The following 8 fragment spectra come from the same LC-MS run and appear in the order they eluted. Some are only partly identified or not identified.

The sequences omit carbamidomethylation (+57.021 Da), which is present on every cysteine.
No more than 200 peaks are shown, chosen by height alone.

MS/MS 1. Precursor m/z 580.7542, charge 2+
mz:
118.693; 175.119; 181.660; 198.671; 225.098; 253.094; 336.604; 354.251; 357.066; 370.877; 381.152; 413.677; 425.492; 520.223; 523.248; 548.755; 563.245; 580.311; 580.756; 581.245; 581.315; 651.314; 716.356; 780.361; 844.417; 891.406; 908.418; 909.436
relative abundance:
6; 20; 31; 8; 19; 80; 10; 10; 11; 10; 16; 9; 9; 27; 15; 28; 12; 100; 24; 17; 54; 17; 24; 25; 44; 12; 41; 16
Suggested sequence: DHQESLM[+15.9949]ER
Confidence: 99%
Formula: C45H73N15O19S | Neutral mass: 1159.494 Da
Assigned peaks: 175.12 is y1, 225.10 is a2, 253.09 is b2, 381.15 is b3, 548.76 is parent-CH4SO++, 580.76 is parent++, 651.31 is y5, 716.36 is y6-CH4SO, 780.36 is y6, 844.42 is y7-CH4SO, 908.42 is y7

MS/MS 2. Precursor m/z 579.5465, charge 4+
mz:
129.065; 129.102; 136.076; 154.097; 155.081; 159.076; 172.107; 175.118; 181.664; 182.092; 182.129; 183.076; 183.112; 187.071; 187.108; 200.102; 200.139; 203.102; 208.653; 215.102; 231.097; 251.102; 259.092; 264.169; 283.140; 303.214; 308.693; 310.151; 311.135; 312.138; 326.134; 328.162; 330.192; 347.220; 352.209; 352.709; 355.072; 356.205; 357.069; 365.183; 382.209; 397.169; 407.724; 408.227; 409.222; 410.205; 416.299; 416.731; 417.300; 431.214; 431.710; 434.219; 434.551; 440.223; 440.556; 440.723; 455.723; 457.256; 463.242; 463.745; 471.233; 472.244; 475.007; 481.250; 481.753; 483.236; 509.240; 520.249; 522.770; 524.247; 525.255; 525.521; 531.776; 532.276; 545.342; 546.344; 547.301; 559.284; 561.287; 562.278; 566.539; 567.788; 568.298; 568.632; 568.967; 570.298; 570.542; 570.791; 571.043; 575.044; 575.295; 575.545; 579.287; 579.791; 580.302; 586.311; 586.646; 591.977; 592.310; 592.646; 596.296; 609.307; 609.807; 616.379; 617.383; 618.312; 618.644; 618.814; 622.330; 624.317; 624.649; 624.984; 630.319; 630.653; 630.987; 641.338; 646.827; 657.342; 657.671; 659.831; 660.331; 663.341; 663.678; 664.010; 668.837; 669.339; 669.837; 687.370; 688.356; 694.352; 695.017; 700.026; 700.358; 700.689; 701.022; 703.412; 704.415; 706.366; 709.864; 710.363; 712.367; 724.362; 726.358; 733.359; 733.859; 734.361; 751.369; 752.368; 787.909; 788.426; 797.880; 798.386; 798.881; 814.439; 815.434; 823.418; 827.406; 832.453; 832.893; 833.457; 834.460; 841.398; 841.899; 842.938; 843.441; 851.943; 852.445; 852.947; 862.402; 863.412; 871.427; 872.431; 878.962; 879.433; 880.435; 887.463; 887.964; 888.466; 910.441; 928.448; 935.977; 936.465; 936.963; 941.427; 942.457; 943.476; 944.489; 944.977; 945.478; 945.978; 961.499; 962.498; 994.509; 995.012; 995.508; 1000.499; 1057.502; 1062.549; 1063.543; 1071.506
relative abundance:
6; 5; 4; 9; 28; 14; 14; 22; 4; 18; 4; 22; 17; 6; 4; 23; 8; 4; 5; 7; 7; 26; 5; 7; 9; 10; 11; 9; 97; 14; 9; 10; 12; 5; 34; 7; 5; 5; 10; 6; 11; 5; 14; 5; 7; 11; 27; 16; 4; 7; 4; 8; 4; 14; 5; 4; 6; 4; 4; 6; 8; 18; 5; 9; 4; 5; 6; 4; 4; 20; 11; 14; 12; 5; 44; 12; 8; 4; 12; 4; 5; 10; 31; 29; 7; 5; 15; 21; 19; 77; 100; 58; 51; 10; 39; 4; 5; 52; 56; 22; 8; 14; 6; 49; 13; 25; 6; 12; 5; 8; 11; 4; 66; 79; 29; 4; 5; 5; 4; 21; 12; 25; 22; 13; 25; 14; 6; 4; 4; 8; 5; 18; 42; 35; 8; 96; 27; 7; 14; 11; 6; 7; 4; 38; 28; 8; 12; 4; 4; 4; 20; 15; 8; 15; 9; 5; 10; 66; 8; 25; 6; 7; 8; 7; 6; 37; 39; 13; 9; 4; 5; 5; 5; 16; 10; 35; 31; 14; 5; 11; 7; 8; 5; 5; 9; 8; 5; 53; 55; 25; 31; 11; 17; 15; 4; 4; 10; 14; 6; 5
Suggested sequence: QAQVDAGARPGTTTEESAELKR
Confidence: 65%
Other contenders: QAQVDAGARPGTTTEESAEIKR (35%)
Neutral mass: 2314.157 Da
Assigned peaks, taking the likeliest candidate: 129.07 is internal AG, 155.08 is internal PG, 159.08 is internal GT, 172.11 is a2, 175.12 is y1, 182.09 is b2-H2O, 183.08 is b2-NH3, 187.07 is internal DA, 187.11 is internal VD-CO, 200.10 is b2, 200.14 is y3-NH3++, 203.10 is internal TT, 208.65 is y3++, 215.10 is internal VD, 231.10 is internal TE, 259.09 is internal EE, 264.17 is y4-H2O++, 303.21 is y2, 308.69 is y5++, 310.15 is b3-H2O, 311.14 is b3-NH3, 312.14 is b3-NH3 isotope, 328.16 is b3, 352.21 is y6++, 352.71 is y6++ isotope, 356.21 is internal AGAR, 407.72 is y7-H2O++, 408.23 is y7-H2O++ isotope, 409.22 is b4-H2O, 410.21 is b4-NH3, 416.30 is y3, 416.73 is y7++, 417.30 is y3 isotope, 440.22 is b9-H2O++, 440.72 is b9-H2O++ isotope, 472.24 is y8-H2O++, 481.25 is y8++, 481.75 is y8++ isotope, 522.77 is y9-H2O++, 524.25 is b5-H2O, 525.26 is b5-H2O isotope, 531.78 is y9++, 532.28 is y9++ isotope, 545.34 is y4, 546.34 is y4 isotope, 567.79 is b12-H2O++, 568.30 is y16+++, 568.63 is y16+++ isotope, 568.97 is y16+++ 2nd isotope, 575.04 is parent-H2O++++, 575.30 is parent-NH3++++, 575.55 is parent-NH3++++ isotope, 591.98 is y17+++, 592.31 is y17+++ isotope, 592.65 is y17+++ 2nd isotope, 616.38 is y5, 617.38 is y5 isotope, 618.31 is b13-H2O++, 618.81 is b13-H2O++ isotope, 624.32 is y11-NH3++, 630.32 is y18+++, 630.65 is y18+++ isotope, 630.99 is y18+++ 2nd isotope, 663.34 is y19+++, 663.68 is y19+++ isotope, 664.01 is y19+++ 2nd isotope, 668.84 is b14-H2O++, 669.34 is b14-H2O++ isotope, 669.84 is b14-H2O++ 2nd isotope, 703.41 is y6, 704.42 is y6 isotope, 709.86 is y13++, 710.36 is y13++ isotope, 733.36 is b15-H2O++, 733.86 is b15-H2O++ isotope, 734.36 is b15-H2O++ 2nd isotope, 787.91 is y14++, 797.88 is b16-H2O++, 798.39 is b16-H2O++ isotope, 798.88 is b16-H2O++ 2nd isotope, 814.44 is y7-H2O, 832.45 is y7, 833.46 is y7 isotope, 834.46 is y7 2nd isotope, 841.40 is b17-H2O++, 841.90 is b17-H2O++ isotope, 842.94 is y16-H2O++, 843.44 is y16-H2O++ isotope, 851.94 is y16++, 852.45 is y16++ isotope, 852.95 is y16++ 2nd isotope, 887.46 is y17++, 887.96 is y17++ isotope, 888.47 is y17++ 2nd isotope, 935.98 is y18-H2O++, 936.47 is y18-NH3++, 936.96 is y18-NH3++ isotope, 941.43 is b19-H2O++, 944.98 is y18++, 945.48 is y18++ isotope, 945.98 is y18++ 2nd isotope, 961.50 is y8, 962.50 is y8 isotope, 994.51 is b10, 995.51 is b10 isotope, 1062.55 is y9, 1063.54 is y9 isotope

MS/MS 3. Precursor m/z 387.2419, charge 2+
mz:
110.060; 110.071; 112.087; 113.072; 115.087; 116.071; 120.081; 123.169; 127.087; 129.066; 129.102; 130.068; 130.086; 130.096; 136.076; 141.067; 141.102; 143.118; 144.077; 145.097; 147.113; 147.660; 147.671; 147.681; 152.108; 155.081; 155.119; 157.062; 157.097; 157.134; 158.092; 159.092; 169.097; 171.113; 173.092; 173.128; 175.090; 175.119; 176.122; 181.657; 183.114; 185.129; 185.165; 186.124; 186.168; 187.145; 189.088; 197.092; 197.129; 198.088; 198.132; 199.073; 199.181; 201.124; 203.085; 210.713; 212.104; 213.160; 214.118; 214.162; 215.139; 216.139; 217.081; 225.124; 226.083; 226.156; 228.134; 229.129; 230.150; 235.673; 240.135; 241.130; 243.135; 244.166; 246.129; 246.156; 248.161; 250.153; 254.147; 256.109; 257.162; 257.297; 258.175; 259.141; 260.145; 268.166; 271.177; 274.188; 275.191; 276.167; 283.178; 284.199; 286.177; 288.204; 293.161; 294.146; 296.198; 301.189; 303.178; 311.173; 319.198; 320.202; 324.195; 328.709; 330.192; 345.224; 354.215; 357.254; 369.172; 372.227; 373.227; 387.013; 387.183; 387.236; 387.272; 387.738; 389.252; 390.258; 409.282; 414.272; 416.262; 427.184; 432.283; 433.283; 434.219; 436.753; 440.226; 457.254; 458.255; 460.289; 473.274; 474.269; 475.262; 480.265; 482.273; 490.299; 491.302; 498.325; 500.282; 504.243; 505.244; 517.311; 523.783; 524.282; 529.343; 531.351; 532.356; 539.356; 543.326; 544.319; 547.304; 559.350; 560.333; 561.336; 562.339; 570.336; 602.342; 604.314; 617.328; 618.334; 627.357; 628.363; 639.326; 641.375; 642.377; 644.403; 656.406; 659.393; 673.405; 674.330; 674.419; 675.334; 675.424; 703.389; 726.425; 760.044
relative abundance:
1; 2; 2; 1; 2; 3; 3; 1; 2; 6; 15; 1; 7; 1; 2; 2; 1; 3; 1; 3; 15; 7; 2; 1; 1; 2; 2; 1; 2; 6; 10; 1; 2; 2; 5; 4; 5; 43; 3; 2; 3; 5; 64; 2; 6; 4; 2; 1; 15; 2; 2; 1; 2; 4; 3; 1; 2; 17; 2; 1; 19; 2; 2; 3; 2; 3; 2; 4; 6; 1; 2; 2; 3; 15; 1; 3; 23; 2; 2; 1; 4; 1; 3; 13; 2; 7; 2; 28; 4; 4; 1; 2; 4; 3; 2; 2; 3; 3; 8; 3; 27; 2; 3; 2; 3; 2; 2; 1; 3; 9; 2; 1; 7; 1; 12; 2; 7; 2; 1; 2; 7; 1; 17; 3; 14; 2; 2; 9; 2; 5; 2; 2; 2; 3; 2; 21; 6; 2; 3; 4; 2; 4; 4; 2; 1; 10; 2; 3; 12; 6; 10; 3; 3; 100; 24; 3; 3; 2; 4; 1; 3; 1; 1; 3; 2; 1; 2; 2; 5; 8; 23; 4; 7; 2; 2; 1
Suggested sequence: ELVIATK
Confidence: 98%
Formula: C35H64N8O11 | Neutral mass: 772.469 Da
Assigned peaks: 129.10 is y1-H2O, 130.09 is y1-NH3, 147.11 is y1, 215.14 is a2, 225.12 is b2-H2O, 230.15 is y2-H2O, 243.14 is b2, 248.16 is y2, 301.19 is y3-H2O, 319.20 is y3, 320.20 is y3 isotope, 324.20 is b3-H2O, 414.27 is y4-H2O, 432.28 is y4, 433.28 is y4 isotope, 531.35 is y5, 532.36 is y5 isotope

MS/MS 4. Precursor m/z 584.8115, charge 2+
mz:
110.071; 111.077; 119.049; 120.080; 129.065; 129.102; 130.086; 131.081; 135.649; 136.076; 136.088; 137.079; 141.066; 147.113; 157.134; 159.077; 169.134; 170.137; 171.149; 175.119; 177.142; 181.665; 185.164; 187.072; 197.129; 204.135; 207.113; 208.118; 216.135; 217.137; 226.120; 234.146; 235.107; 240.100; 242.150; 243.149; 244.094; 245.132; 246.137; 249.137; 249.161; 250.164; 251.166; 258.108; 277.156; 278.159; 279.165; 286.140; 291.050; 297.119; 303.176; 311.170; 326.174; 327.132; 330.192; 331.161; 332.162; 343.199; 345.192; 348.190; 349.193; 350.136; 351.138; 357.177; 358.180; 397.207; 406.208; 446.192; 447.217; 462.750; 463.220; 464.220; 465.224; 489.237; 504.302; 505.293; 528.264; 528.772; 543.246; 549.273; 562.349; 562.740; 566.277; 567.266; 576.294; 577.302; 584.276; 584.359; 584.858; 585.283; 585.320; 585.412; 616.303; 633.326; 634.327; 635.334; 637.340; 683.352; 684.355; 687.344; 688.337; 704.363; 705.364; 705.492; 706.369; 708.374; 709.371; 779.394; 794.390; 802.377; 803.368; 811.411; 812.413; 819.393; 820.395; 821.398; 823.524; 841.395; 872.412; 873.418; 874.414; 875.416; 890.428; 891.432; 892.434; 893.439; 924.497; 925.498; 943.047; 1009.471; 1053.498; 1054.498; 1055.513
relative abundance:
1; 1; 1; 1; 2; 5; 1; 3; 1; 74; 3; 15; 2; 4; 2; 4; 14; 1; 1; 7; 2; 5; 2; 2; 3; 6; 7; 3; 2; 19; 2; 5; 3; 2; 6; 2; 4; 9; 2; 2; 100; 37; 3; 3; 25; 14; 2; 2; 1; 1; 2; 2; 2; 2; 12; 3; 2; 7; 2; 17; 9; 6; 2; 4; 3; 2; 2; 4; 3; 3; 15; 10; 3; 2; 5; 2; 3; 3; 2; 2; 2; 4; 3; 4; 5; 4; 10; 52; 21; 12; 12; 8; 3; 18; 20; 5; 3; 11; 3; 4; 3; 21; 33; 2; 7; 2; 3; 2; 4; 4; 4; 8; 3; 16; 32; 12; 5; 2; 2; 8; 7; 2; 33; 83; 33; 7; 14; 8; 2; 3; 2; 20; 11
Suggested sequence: LMLQVHNEGK
Confidence: 99%
Formula: C50H85N15O15S | Neutral mass: 1167.608 Da
Assigned peaks: 110.07 is H immonium, 129.10 is y1-H2O, 130.09 is y1-NH3, 147.11 is y1, 204.14 is y2, 217.14 is a2, 245.13 is b2, 246.14 is b2 isotope, 397.21 is y7-H2O++, 406.21 is y7++, 447.22 is y4, 462.75 is y8++, 528.26 is y9++, 566.28 is y5-H2O, 576.29 is parent-NH3++, 683.35 is y6, 684.36 is y6 isotope, 794.39 is y7-NH3, 811.41 is y7, 812.41 is y7 isotope, 924.50 is y8, 925.50 is y8 isotope
Probably mixed in: LYADAGLDNSK (2+, m/z 583.79): 234.15 is y2, 277.16 is b2, 348.19 is b3, 463.22 is b4, 633.33 is y6, 704.36 is b7, 819.39 is b8, 890.43 is y9

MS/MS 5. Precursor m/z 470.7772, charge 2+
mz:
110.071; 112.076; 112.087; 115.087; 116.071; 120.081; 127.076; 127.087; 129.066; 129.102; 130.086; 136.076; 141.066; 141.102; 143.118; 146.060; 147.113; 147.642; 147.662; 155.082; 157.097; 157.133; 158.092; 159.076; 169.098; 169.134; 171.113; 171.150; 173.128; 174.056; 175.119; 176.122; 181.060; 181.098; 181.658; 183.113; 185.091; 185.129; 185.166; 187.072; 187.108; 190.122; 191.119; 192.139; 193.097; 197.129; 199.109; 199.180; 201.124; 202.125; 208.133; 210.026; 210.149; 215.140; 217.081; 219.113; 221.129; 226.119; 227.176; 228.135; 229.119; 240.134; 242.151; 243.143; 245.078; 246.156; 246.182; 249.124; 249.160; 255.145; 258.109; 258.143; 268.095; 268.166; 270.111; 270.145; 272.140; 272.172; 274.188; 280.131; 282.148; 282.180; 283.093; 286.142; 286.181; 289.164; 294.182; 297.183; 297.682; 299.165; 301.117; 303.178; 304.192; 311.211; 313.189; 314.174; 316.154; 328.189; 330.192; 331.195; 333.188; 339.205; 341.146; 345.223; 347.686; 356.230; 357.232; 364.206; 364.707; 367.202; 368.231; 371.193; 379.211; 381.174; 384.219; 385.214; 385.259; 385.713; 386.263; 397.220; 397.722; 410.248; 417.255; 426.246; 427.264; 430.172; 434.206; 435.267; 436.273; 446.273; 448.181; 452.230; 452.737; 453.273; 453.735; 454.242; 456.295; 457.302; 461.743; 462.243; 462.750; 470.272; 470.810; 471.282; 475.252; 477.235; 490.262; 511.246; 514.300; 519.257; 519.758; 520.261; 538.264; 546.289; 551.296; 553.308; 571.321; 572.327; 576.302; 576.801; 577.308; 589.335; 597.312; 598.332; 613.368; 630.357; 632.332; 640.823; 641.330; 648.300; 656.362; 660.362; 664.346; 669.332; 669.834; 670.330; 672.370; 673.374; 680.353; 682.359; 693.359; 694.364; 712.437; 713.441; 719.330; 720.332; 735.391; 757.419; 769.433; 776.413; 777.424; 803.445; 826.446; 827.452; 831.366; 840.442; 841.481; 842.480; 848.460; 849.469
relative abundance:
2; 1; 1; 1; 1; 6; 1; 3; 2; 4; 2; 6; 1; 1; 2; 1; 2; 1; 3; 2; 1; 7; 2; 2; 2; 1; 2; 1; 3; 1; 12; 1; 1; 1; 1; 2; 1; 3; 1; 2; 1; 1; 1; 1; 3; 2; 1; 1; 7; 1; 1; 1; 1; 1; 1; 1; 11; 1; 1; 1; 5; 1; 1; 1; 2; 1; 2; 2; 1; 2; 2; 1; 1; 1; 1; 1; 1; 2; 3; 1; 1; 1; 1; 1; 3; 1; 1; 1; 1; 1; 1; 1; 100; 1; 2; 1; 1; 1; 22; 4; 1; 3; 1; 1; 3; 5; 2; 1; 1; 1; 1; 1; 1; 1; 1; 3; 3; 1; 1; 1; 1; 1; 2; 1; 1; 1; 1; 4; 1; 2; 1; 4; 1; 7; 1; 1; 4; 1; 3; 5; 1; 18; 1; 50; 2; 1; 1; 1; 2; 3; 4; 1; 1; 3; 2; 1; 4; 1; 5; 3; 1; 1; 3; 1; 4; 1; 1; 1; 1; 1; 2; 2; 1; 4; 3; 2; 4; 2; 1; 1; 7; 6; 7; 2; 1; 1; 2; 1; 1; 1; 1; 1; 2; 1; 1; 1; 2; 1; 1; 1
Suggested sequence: VEVVEPLR
Confidence: 90%
Formula: C42H73N11O13 | Neutral mass: 939.540 Da
Assigned peaks: 112.09 is R-NH3 immonium, 158.09 is y1-NH3, 175.12 is y1, 176.12 is y1 isotope, 201.12 is a2, 202.13 is a2 isotope, 229.12 is b2, 328.19 is b3, 368.23 is y3-NH3, 385.26 is y3, 386.26 is y3 isotope, 514.30 is y4, 613.37 is y5, 712.44 is y6, 713.44 is y6 isotope, 841.48 is y7, 842.48 is y7 isotope
Probably mixed in: LGPTDALPR (2+, m/z 470.27): 171.11 is b2, 268.17 is b3, 272.17 is y2, 456.30 is y4, 571.32 is y5, 672.37 is y6, 826.45 is y8

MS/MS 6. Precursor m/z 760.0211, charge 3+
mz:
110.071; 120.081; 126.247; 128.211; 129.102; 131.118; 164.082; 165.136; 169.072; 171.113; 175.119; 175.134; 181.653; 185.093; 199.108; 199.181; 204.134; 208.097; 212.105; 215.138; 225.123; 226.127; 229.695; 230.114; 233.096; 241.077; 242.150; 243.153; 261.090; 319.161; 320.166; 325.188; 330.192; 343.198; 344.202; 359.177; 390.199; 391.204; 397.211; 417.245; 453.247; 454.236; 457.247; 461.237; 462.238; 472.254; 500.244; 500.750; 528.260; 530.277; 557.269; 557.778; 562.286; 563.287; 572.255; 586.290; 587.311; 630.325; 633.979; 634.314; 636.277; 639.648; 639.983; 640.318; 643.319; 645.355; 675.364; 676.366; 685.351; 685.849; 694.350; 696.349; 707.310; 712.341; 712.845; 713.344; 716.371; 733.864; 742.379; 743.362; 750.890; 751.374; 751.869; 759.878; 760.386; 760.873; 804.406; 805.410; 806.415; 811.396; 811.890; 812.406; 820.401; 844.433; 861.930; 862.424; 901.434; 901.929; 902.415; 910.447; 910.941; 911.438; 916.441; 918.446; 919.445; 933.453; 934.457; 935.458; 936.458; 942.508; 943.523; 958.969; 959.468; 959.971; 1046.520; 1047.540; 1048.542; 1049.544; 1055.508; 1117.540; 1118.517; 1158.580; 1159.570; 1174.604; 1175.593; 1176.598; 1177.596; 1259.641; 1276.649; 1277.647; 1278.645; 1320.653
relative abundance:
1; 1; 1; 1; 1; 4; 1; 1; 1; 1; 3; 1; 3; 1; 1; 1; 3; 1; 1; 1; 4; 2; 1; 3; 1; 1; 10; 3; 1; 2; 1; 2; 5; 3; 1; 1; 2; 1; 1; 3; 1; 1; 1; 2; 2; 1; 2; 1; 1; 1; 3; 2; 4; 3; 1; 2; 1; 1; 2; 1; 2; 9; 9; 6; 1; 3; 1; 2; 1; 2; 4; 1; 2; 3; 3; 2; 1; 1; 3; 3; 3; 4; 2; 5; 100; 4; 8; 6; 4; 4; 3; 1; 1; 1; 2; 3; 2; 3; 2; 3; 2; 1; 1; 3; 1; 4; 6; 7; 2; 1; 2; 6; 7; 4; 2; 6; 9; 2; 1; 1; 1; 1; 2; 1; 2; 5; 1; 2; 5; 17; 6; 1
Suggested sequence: EMTPPTPTPEAAHNPTMNVSR
Confidence: 90%
Formula: C95H152N28O33S2 | Neutral mass: 2277.041 Da
Assigned peaks: 110.07 is H immonium, 175.12 is y1, 233.10 is a2, 261.09 is b2, 457.25 is y4-H2O, 528.26 is y9++, 639.65 is y18+++, 639.98 is y18+++ isotope, 640.32 is y18+++ 2nd isotope, 712.34 is y13++, 712.85 is y13++ isotope, 713.34 is y13++ 2nd isotope, 804.41 is y7, 805.41 is y7 isotope, 806.42 is y7 2nd isotope, 811.40 is y15++, 811.89 is y15++ isotope, 861.93 is y16++, 901.43 is y8-NH3, 901.93 is y17-NH3++, 902.42 is b17++, 910.45 is y17++, 910.94 is y17++ isotope, 911.44 is y17++ 2nd isotope, 918.45 is y8, 919.45 is y8 isotope, 958.97 is y18++, 959.47 is y18++ isotope, 959.97 is y18++ 2nd isotope, 1055.51 is y9
Probably mixed in: LQTQLEEITAADGK (2+, m/z 758.90): 204.13 is y2, 242.15 is b2, 319.16 is y3, 343.20 is b3, 390.20 is y4, 461.24 is y5, 562.29 is y6, 933.45 is y9, 1174.60 is y11

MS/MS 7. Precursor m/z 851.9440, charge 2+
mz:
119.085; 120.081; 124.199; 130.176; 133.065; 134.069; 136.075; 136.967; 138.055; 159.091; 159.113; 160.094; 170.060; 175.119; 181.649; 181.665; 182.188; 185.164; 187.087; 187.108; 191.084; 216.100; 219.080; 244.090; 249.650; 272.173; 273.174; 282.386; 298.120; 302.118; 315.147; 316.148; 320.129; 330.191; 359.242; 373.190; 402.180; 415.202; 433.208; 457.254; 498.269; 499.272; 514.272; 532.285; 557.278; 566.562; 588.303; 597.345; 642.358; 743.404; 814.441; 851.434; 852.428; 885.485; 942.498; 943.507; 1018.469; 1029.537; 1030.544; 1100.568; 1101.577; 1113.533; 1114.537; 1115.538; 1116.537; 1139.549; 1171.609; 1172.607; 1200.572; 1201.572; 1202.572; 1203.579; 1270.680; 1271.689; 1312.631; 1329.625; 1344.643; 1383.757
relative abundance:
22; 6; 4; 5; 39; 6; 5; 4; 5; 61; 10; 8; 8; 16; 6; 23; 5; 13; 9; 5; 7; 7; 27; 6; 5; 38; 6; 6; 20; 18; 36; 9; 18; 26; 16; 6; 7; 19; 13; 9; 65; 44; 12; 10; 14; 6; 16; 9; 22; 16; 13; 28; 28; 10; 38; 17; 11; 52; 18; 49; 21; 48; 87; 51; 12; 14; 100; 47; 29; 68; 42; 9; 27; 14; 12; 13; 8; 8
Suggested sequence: M[+15.9949]ATLVAASGAATPADAIR
Confidence: 99%
Formula: C71H123N21O25S | Neutral mass: 1701.873 Da
Assigned peaks: 175.12 is y1, 191.08 is a2, 219.08 is b2, 302.12 is b3-H2O, 320.13 is b3, 359.24 is y3, 415.20 is b4-H2O, 433.21 is b4, 514.27 is b5-H2O, 532.29 is b5, 642.36 is y6, 743.40 is y7, 814.44 is y8, 885.49 is y9, 942.50 is y10, 943.51 is y10 isotope, 1029.54 is y11, 1030.54 is y11 isotope, 1100.57 is y12, 1101.58 is y12 isotope, 1171.61 is y13, 1172.61 is y13 isotope, 1270.68 is y14, 1271.69 is y14 isotope, 1344.64 is b15, 1383.76 is y15
Probably mixed in: SVWQSPTSCAVPEPR (2+, m/z 850.91): 187.11 is b2, 272.17 is y2, 373.19 is b3, 498.27 is y4, 1113.53 is y10, 1200.57 is y11

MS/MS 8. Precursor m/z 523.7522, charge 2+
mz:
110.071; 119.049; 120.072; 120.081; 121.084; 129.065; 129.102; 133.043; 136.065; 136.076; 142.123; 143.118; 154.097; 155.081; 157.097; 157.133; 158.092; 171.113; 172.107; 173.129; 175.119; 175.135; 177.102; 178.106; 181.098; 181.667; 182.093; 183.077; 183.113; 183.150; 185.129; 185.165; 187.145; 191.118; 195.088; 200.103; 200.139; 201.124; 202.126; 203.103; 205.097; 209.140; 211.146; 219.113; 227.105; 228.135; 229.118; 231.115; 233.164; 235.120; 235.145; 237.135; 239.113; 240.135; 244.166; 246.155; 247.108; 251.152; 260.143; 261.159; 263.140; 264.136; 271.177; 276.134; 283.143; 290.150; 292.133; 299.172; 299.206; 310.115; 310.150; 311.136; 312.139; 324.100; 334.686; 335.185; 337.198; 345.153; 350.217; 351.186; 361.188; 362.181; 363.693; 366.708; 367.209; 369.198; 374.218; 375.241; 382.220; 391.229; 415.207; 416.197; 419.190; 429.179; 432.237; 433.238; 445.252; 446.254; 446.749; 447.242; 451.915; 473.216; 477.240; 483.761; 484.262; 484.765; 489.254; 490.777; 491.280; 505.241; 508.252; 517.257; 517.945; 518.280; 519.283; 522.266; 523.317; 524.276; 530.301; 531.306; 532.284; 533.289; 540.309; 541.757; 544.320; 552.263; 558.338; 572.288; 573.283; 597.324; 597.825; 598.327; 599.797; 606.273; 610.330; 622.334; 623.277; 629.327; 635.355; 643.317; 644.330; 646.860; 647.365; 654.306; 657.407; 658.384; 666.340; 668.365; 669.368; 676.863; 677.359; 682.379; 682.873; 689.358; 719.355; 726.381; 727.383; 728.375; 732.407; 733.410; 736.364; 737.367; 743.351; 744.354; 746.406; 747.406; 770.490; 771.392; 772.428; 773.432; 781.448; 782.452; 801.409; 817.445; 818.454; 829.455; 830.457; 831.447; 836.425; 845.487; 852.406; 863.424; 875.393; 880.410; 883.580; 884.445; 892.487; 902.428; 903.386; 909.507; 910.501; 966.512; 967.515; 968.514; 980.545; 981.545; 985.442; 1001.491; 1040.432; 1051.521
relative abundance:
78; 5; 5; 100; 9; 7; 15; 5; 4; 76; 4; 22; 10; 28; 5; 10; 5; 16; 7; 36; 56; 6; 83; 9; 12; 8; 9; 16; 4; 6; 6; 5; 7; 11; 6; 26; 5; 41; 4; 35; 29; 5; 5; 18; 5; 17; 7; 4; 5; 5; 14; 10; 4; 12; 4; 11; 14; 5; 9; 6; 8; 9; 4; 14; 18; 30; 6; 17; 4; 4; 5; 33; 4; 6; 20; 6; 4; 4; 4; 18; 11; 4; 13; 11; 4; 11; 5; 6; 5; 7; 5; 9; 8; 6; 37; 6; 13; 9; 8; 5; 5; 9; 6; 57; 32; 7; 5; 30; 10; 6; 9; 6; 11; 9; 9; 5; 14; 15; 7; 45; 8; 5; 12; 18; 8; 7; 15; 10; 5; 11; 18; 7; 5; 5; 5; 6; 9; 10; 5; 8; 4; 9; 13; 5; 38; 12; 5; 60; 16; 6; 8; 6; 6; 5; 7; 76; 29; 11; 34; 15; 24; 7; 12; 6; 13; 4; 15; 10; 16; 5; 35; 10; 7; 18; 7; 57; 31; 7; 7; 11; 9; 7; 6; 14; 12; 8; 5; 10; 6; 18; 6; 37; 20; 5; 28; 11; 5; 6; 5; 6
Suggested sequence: YFLDAFDR
Confidence: 98%
Formula: C50H67N11O14 | Neutral mass: 1045.490 Da
Assigned peaks: 120.08 is F immonium, 121.08 is F immonium isotope, 136.08 is Y immonium, 158.09 is y1-NH3, 175.12 is y1, 283.14 is a2, 290.15 is y2, 311.14 is b2, 312.14 is b2 isotope, 508.25 is y4, 623.28 is y5, 736.36 is y6, 737.37 is y6 isotope
Probably mixed in: GFAVGAVHGDLGQLAR (3+, m/z 523.28): 205.10 is b2, 246.16 is y2, 276.13 is b3, 544.32 is y5, 657.41 is y6, 772.43 is y7, 829.46 is y8, 966.51 is y9

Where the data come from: The biological material was derived from Mycobacterium tuberculosis H37Rv. Peptides were produced with trypsin as the protease. The spectra were recorded on Orbitrap Eclipse.